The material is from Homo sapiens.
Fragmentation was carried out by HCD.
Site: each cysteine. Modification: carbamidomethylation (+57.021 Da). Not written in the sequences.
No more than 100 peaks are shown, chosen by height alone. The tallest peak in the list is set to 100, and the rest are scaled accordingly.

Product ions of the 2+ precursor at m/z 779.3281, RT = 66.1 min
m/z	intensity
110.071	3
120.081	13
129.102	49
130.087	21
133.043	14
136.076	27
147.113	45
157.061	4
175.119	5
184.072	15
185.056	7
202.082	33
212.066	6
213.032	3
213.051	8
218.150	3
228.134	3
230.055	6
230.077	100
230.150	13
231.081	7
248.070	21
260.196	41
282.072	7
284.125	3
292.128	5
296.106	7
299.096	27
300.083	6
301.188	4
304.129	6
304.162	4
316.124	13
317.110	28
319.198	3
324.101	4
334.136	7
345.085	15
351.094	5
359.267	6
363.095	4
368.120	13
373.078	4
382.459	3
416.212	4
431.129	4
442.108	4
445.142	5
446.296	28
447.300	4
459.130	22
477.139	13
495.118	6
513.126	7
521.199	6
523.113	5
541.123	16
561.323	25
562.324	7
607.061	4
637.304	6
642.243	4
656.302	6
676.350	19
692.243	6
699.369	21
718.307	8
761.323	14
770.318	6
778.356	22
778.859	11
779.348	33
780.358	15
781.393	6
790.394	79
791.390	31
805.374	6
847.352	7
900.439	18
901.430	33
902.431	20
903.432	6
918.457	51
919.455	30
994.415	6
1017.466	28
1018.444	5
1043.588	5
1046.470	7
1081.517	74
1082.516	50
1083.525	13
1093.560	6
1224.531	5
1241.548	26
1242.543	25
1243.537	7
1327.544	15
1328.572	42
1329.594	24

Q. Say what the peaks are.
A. 129.102 (y(1)-H2O) | 130.087 (y(1)-NH3) | 133.043 (immonium C(cam)) | 136.076 (immonium Y) | 147.113 (y(1)) | 202.082 (a(2)) | 212.066 (b(2)-H2O) | 213.051 (b(2)-NH3) | 230.077 (b(2)) | 231.081 (b(2) iso1) | 248.070 (internal SC) | 260.196 (y(2)) | 292.128 (internal YQ) | 296.106 (internal CY-CO) | 299.096 (b(3)-H2O) | 300.083 (b(3)-NH3) | 317.110 (b(3)) | 324.101 (internal CY) | 345.085 (internal DSC-H2O) | 359.267 (y(3)) | 363.095 (internal DSC) | 446.296 (y(4)) | 447.300 (y(4) iso1) | 459.130 (b(4)-H2O) | 477.139 (b(4)) | 521.199 (internal YQND) | 561.323 (y(5)) | 562.324 (y(5) iso1) | 676.350 (y(6)) | 770.318 (precursor-H2O²⁺) | 790.394 (y(7)) | 791.390 (y(7) iso1) | 900.439 (y(8)-H2O) | 901.430 (y(8)-NH3) | 902.431 (y(8)-NH3 iso1) | 903.432 (y(8)-NH3 iso2) | 918.457 (y(8)) | 919.455 (y(8) iso1) | 1081.517 (y(9)) | 1082.516 (y(9) iso1) | 1083.525 (y(9) iso2) | 1224.531 (y(10)-NH3) | 1241.548 (y(10)) | 1242.543 (y(10) iso1) | 1243.537 (y(10) iso2) | 1328.572 (y(11))

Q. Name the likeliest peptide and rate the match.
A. NDSCYQNDDSVLK (0.99)

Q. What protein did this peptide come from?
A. Importin-5 (IPO5, O00410), residues 226 to 238.

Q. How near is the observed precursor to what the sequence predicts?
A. With a calculated m/z of 779.3279, the error comes to +0.2 ppm.